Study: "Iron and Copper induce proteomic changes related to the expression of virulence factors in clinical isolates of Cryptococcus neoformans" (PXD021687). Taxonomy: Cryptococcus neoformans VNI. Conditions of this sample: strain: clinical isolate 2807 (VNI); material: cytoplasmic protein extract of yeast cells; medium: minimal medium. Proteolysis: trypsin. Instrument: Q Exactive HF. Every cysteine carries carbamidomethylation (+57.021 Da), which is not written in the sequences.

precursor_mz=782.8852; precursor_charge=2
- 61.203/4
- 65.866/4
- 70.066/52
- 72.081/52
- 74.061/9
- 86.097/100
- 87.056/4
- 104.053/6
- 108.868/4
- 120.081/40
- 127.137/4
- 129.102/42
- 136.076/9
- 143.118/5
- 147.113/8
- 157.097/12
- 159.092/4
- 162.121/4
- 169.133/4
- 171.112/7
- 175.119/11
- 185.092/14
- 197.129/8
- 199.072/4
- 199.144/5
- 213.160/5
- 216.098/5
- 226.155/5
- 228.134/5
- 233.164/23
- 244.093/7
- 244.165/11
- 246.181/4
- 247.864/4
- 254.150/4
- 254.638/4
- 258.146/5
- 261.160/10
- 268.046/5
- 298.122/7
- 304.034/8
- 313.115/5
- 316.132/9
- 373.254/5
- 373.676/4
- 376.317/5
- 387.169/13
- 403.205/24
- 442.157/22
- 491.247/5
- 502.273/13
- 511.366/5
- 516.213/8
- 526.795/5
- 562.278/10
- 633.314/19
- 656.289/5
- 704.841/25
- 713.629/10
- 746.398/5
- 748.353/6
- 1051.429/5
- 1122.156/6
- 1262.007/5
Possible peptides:
  GVPSMAEFIMVGNGR [0.99]
Modifications: none; Formula: C67H109N19O20S2; Calculated mass: 1563.7538 Da; Share of listed intensity explained: 68%; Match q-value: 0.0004; Protein match: Glyoxal oxidase (CNAG_02030, J9VVQ4); Residues: 585-599; Species: Cryptococcus neoformans; Observed mass: 1563.756 Da; Residues the ladder does not order: G1-V2, S4-F8, G12-G14
Assigned peaks: immonium P at 70.066 | immonium V at 72.081 | immonium L/I at 86.097 | immonium N at 87.056 | immonium M at 104.053 | immonium F at 120.081 | a2 at 129.102 | b2 at 157.097 | int VP-CO at 169.133 | y1 at 175.119 | int PS at 185.092 | int VP at 197.129 | a3 at 226.155 | int FI-CO at 233.164 | b3 at 254.150 | int FI at 261.160 | int PSM-H2O at 298.122 | int PSM at 316.132 | int PSMA at 387.169 | y4 at 403.205 | y5 at 502.273 | int PSMAE at 516.213 | y6 at 633.314 | y13 2+ at 704.841 | y7 at 746.398